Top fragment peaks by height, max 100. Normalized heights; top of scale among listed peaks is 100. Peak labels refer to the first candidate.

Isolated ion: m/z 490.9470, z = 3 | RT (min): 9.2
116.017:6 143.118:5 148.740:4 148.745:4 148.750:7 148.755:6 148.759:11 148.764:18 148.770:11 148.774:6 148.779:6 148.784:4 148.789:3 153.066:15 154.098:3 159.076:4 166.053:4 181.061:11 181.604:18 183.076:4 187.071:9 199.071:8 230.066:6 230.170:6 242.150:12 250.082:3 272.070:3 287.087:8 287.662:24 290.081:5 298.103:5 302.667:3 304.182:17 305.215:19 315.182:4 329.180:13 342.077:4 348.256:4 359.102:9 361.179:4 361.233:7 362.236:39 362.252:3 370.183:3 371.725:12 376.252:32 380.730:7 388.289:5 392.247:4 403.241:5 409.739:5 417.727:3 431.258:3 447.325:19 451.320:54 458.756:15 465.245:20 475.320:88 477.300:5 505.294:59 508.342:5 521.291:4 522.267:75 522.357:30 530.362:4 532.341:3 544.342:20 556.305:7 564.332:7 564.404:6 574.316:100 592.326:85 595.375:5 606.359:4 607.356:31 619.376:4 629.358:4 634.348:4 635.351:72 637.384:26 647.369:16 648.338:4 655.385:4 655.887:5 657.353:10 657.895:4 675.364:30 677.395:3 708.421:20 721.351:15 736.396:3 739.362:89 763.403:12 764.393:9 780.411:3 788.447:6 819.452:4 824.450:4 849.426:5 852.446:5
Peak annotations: y1 +K(tmtpro) 451.320, y2 +A 522.357, y3 +D 637.384, y4 +A 708.421, b1 +(tmtpro)-C(cam) 465.245, b2 +G 522.267, b3 +I 635.351, b4 +Q 763.403, y3-H2O 619.376, y5-NH3 819.452, y5-H2O(2+) 409.739, a3 607.356, cleaved tag 305.215
Proposed sequence: (tmtpro)-C(cam)GIQADAK(tmtpro) (firm)
Modified residues: a TMTpro tag on the N-terminus, carbamidomethylation on C1 and a TMTpro tag on K8; Molecular formula: C50[13C]14H109N13[15N]4O19S; Explained intensity: 26%; Bond coverage: 7 of 7; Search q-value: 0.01; Stretches of unproven order: none

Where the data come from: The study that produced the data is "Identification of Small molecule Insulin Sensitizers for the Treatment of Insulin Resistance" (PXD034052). The sample under study is from Mus musculus. Sample conditions: multiplex: pooled TMTpro-16plex channels of mixed experimental conditions. Protease used: trypsin. Instrument: Orbitrap Eclipse, HCD.